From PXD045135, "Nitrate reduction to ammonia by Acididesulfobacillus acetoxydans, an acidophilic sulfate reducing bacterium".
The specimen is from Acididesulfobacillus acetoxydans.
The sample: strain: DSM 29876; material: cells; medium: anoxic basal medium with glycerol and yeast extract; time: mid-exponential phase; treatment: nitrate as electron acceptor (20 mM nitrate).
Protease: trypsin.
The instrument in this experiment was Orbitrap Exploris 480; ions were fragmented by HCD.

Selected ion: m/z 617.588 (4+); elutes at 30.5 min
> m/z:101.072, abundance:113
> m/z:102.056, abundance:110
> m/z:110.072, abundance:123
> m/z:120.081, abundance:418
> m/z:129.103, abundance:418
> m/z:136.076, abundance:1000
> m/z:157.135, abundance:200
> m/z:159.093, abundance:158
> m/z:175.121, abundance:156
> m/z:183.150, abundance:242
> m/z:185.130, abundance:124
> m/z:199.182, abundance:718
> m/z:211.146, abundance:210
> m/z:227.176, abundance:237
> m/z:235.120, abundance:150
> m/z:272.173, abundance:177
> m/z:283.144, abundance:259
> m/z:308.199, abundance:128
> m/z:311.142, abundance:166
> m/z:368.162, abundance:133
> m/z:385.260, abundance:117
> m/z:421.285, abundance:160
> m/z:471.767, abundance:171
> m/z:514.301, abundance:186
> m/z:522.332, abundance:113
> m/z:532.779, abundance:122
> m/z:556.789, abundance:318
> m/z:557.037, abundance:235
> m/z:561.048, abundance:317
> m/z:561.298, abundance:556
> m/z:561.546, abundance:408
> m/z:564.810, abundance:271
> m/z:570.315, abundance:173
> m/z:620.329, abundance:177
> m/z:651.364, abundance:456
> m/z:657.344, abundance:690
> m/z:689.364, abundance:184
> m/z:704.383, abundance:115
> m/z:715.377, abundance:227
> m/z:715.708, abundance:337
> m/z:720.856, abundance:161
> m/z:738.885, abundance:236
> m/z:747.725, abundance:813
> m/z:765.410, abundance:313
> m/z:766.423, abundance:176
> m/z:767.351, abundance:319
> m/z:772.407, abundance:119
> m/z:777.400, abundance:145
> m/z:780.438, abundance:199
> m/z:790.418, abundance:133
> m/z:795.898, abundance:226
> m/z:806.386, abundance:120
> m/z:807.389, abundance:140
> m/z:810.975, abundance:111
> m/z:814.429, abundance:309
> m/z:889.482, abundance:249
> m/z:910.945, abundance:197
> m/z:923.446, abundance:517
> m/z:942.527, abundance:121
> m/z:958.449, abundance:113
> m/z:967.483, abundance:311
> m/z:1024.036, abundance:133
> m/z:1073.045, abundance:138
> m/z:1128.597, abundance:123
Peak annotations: 175.121 -> y1, 272.173 -> y2, 385.260 -> y3, 514.301 -> y4, 651.364 -> y5, 814.429 -> y6, 942.527 -> y7, 471.767 -> y7++, 1128.597 -> y8, 564.810 -> y8++, 657.344 -> y10++, 738.885 -> y11++, 795.898 -> y12++, 910.945 -> y14++, 967.483 -> y15++, 1024.036 -> y16++, 715.377 -> y17+++, 747.725 -> y18+++, 561.048 -> y18++++, 227.176 -> b2, 421.285 -> b4, 620.329 -> y9-NH3++, 199.182 -> a2, 183.150 -> internal LP-CO, 211.146 -> internal LP, 308.199 -> internal LPP, 522.332 -> internal PPIIT, 101.072 -> immonium Q, 102.056 -> immonium E, 110.072 -> immonium H, 136.076 -> immonium Y, 159.093 -> immonium W, 561.298 -> y18++++ isotope, 561.546 -> y18++++ 2nd isotope, 715.708 -> y17+++ isotope
Top hit: LLPPIITENYGQWKYHEIPR, 99%
Formula: C117H175N29O30 | Calculated monoisotopic mass: 2466.3060 Da | Share of listed intensity explained: 63% | Backbone bonds with an ion: 16 of 19